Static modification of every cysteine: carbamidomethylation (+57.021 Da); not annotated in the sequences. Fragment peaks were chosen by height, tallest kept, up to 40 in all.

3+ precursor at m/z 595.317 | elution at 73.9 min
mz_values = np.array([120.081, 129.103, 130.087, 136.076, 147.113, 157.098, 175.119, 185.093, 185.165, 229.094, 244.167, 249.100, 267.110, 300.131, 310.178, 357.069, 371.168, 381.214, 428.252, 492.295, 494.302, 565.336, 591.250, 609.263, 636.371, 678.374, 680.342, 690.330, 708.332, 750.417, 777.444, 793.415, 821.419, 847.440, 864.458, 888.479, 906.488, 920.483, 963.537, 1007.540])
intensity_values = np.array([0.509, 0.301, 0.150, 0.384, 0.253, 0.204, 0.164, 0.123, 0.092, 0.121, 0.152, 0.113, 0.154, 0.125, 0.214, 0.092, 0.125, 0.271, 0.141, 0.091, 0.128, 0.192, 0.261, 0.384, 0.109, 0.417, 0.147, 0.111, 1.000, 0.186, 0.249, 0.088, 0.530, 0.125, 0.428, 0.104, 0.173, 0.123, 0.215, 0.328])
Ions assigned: 147.113 -> y1 | 310.178 -> y2 | 381.214 -> y3 | 494.302 -> y4 | 565.336 -> y5 | 636.371 -> y6 | 750.417 -> y7 | 864.458 -> y8 | 963.537 -> y9 | 267.110 -> b2 | 609.263 -> b6 | 708.332 -> b7 | 821.419 -> b8 | 920.483 -> b9 | 129.103 -> y1-H2O | 130.087 -> y1-NH3 | 847.440 -> y8-NH3 | 249.100 -> b2-H2O | 591.250 -> b6-H2O | 690.330 -> b7-H2O | 680.342 -> a7 | 229.094 -> NN internal | 300.131 -> NNA internal | 371.168 -> NNAA internal | 136.076 -> immonium Y
Candidate: EHGGLDVLVNNAAIAYK (secure, 99%)
Monoisotopic mass: 1782.9264 Da | Share of listed intensity explained: 68% | Bond coverage: 12 of 16 | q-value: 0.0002 | Order taken from the database: E1-H2, G3-D6

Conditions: Cleavage enzyme: trypsin. The data come from Q Exactive HF.